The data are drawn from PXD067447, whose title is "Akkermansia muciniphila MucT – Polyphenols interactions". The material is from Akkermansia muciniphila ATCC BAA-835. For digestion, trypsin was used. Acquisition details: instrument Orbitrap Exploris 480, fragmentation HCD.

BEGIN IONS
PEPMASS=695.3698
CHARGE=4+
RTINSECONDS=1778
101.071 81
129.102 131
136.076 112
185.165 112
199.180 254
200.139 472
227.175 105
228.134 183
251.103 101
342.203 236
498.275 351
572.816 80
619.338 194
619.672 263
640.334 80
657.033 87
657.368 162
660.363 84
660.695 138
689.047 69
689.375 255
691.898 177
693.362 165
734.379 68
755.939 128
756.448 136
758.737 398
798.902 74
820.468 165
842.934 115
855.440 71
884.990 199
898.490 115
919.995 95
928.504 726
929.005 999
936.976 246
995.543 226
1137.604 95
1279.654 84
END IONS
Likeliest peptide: LLDYPTANIRPGC(pam)GLQPPHGVYAVR - outside chance
Precursor neutral mass: 2777.450 Da
Fragment annotation:
- 898.490: y8
- 995.543: y9
- 498.275: y9(2+)
- 734.379: y13(2+)
- 1137.604: y21(2+)
- 758.737: y21(3+)
- 227.175: b2
- 342.203: b3
- 619.338: b11-17(2+)
- 199.180: a2
- 101.071: imm(Q)
- 136.076: imm(Y)